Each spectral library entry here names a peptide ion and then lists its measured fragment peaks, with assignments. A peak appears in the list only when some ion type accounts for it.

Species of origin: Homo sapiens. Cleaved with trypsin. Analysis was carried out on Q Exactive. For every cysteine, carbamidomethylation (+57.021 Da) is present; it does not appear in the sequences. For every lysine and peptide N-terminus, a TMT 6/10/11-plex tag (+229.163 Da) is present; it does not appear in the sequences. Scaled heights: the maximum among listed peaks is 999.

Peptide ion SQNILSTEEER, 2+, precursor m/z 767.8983
	230.170	999 = whole tag
	175.119	468 = y1
	559.302	422 = b3
	672.385	245 = b4
	304.161	231 = y2
	644.392	164 = a4
	445.260	138 = b2
	158.092	135 = y1-17
	785.470	130 = b5
	317.202	130 = b1
	289.207	90 = a1
	433.204	88 = y3
	863.411	84 = y7
	531.308	70 = a3
	112.086	65 = imm. R-17
	417.265	52 = a2
	750.326	52 = y6
Confidence in the match: firm

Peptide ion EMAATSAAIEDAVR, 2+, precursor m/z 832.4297
	230.170	999 = whole tag
	345.224	931 = y3
	175.119	901 = y1
	359.212	701 = b1
	561.289	421 = b3
	331.217	373 = a1
	490.253	351 = b2
	632.326	345 = b4
	962.480	340 = b8
	158.092	231 = y1-17
	891.440	210 = b7
	460.249	196 = y4
	873.436	183 = b7-18
	802.396	158 = b6-18
	820.406	150 = b6
	533.295	148 = a3
	1305.641	144 = y13
	1174.604	137 = y12
	733.374	133 = b5
	462.258	124 = a2
	1103.569	116 = y11
	245.077	109 = internal ED
	257.160	107 = y2-17
	844.450	106 = y8
Confidence in the match: firm

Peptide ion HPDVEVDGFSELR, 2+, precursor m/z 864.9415
	230.170	999 = whole tag
	708.366	278 = y6
	367.228	251 = b1
	339.233	207 = a1
	175.119	178 = y1
	288.202	155 = y2
	213.086	104 = internal PD
	110.071	102 = imm. H
	120.080	78 = imm. F
	579.307	77 = b3
	1151.574	73 = y10 isotope
	1150.573	64 = y10
	441.197	63 = internal PDVE
	1362.656	45 = y12
	158.092	45 = y1-17
	312.154	43 = internal PDV
	217.081	38 = internal SE
	271.177	35 = y2-17
	691.343	30 = y6-17
	215.102	30 = internal DV
	923.463	26 = y8 isotope
	922.458	24 = y8
	112.086	23 = imm. R-17
Confidence in the match: firm

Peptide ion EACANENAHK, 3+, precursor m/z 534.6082
	376.275	999 = y1
	230.170	995 = whole tag
	590.279	739 = b3
	110.071	739 = imm. H
	430.249	414 = b2
	513.334	382 = y2
	775.358	356 = b5
	661.316	351 = b4
	359.212	336 = b1
	257.170	319 = y2^2
	562.285	255 = a3
	633.322	155 = a4
	904.400	145 = b6
	331.217	136 = a1
	584.371	132 = y3
	133.043	93 = imm. C(cam)
	876.407	92 = a6
	1018.443	88 = b7
	747.364	85 = a5
	402.254	84 = a2
	226.082	76 = internal NE-18
	244.093	61 = internal NE
	698.412	60 = y4
	209.103	58 = internal AH
	186.087	47 = internal AN
	232.074	43 = internal AC
Confidence in the match: firm

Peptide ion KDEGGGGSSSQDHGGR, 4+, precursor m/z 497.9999
	426.220	999 = y4
	110.071	919 = imm. H
	289.161	691 = y3
	530.294	400 = b7^2
	230.170	366 = whole tag
	573.811	327 = b8^2
	175.119	318 = y1
	501.784	256 = b6^2
	541.247	256 = y5
	351.730	254 = b2^2
	473.274	188 = b5^2
	213.613	183 = y4^2
	608.323	177 = b9-18^2
	232.140	164 = y2
	158.092	153 = y1-17
	195.087	110 = internal HG
	652.279	101 = y6-17
	756.338	98 = y7
	253.093	90 = internal DH
	843.369	90 = y8
	416.254	89 = b3^2
	112.087	86 = imm. R-17
	702.452	86 = b2
	524.224	84 = y5-17
	225.099	83 = internal DH-28
	564.805	82 = b8-18^2
Confidence in the match: firm

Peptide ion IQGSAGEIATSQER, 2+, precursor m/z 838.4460
	230.170	999 = whole tag
	175.119	238 = y1
	343.253	225 = b1
	872.466	173 = b7
	315.259	157 = a1
	1333.633	137 = y13
	1205.570	125 = y12
	471.312	121 = b2
	587.370	72 = a4
	158.092	65 = y1-17
	985.554	63 = b8
	287.134	62 = y2-17
	743.424	62 = b6
	1316.610	56 = y13-17
	1061.520	48 = y10
	528.333	48 = b3
	990.488	46 = y9
	519.250	45 = y4
	112.086	45 = imm. R-17
	686.403	44 = b5
	615.367	43 = b4
	620.302	41 = y5
Confidence in the match: firm